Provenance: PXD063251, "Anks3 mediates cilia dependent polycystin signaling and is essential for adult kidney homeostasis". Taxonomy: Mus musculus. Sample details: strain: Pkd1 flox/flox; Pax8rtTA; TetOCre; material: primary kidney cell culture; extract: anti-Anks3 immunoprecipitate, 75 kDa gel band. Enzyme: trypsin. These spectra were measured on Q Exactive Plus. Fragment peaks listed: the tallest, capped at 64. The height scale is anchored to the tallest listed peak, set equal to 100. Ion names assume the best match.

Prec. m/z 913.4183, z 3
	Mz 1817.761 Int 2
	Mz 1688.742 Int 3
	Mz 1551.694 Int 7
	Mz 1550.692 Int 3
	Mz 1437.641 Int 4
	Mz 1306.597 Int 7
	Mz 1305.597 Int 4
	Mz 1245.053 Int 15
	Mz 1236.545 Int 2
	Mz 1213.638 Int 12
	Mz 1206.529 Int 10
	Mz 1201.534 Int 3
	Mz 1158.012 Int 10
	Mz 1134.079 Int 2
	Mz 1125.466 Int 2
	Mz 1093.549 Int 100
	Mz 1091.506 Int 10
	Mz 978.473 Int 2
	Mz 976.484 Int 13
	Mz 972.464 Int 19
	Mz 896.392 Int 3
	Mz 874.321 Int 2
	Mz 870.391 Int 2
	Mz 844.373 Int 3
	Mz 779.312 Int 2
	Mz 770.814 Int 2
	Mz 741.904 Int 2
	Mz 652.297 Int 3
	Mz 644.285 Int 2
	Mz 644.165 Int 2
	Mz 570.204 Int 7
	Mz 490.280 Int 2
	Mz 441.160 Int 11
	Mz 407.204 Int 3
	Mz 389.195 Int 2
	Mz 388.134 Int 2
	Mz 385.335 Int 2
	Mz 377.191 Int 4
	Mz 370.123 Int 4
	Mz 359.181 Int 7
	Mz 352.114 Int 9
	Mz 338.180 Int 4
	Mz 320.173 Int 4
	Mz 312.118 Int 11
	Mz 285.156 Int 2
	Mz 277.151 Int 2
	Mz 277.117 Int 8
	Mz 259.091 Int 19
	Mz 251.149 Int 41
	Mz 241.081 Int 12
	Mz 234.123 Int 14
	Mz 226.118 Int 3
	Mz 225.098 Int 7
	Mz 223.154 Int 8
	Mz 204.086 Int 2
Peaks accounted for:
* 223.154 = a2
* 251.149 = b2
* 320.173 = b3-H2O
* 338.180 = b3
* 359.181 = y2-H2O
* 377.191 = y2
* 407.204 = b4-H2O
* 490.280 = y3
* 844.373 = y15^2+
* 976.484 = y9
* 1091.506 = y10
* 1206.529 = y11
* 1305.597 = y12
* 1550.692 = y14
Shortlist:
#1 LHSSPQMAAQHNMVDDGSGGVEIW[Oxidation]R (prob. 40%)
#2 anything else (prob. 60%)
Precursor neutral mass: 2737.233 Da